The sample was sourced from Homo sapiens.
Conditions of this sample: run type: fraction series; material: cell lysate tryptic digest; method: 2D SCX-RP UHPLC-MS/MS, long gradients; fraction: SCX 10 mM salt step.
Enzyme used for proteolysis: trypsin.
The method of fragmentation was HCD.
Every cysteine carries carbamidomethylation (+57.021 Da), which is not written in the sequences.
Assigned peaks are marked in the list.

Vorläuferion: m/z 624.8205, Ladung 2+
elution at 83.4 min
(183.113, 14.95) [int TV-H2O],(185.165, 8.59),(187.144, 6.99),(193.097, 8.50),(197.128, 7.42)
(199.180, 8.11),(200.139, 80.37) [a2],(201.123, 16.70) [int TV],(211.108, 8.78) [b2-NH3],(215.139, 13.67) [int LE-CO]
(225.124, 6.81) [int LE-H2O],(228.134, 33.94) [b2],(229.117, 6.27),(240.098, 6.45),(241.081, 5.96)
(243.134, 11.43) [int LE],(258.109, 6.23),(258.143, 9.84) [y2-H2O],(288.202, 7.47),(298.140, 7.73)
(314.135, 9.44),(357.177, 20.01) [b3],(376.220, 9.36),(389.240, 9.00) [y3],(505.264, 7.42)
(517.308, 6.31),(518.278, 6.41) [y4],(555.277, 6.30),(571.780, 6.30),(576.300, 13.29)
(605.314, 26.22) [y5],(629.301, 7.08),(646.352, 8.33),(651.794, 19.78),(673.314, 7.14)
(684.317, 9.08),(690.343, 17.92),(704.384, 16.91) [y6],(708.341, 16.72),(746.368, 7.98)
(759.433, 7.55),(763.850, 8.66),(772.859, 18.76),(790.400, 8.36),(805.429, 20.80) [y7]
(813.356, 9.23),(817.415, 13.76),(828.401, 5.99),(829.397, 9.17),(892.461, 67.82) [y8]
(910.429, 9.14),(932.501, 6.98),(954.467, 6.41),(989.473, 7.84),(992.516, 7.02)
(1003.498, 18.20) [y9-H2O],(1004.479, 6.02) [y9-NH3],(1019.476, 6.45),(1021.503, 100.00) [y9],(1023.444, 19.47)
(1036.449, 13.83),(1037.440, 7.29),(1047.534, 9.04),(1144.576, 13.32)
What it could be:
#1 NLESTVSQ(deam)IEK (0.99)
Molecular formula: C52H89N13O22
Theoretical neutral mass: 1247.6245 Da
Error: +1.5 ppm
Observed mass: 1247.626 Da
Apparently also in the isolation window: SPELQEEFGYNAETQK, 3+, precursor 623.95. Ions: 314.14 (b3), 376.22 (y3), 505.26 (y4), 555.28 (b5), 576.30 (y5), 684.32 (b6), 690.34 (y6), 910.43 (y8)